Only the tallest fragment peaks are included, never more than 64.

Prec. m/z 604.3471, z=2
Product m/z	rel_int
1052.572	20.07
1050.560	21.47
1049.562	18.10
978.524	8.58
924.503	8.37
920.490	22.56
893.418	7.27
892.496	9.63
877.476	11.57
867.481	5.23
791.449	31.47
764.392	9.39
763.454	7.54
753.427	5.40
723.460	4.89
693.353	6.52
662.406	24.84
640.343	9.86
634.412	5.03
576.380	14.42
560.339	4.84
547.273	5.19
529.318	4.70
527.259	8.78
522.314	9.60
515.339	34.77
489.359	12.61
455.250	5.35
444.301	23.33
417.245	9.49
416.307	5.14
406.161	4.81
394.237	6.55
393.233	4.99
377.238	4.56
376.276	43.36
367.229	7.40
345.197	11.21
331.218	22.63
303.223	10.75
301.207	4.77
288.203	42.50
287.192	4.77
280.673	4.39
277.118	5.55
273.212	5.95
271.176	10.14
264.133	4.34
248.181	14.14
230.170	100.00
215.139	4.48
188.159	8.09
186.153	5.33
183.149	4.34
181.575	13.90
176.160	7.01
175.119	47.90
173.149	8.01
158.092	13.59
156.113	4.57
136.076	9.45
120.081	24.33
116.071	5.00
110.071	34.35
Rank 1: [TMT6plex]-TLAFEELR [near certain]
Modified residues: a TMT 6/10/11-plex tag on the N-terminus
Monoisotopic mass: 1206.6811 Da
Precursor error: -1.2 ppm
Matched intensity: 54%
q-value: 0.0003
Source protein: Eukaryotic translation initiation factor 4 gamma 1 (Eif4g1, Q6NZJ6)
Position in protein: 1437-1444
Precursor neutral mass: 1206.680 Da
Labelled peaks:
175.119: y1
288.203: y2
417.245: y3
693.353: y5
764.392: y6
877.476: y7
331.218: b1
444.301: b2
515.339: b3
662.406: b4
791.449: b5
920.490: b6
158.092: y1-NH3
271.176: y2-NH3
303.223: a1
416.307: a2
634.412: a4
763.454: a5
892.496: a6
406.161: internal-FEE
120.081: F immonium
230.170: whole tag

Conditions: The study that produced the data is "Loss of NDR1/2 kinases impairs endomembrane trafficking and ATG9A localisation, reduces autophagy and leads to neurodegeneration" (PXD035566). Species: Mus musculus. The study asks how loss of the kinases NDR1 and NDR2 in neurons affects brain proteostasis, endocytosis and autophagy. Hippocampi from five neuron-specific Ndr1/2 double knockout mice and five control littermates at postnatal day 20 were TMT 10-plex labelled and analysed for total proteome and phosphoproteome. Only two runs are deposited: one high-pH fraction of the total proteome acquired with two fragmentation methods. Sample details: strain: C57BL/6J background; material: hippocampus; time: postnatal day 20; extract: total proteome (phospho-enrichment flow-through), high-pH reversed-phase fraction; tmt mix: 5 control and 5 Ndr1/2 double knockout hippocampi; fraction: high-pH fraction 4. For digestion, trypsin was used. The instrument was Orbitrap Eclipse, and the fragmentation method was HCD.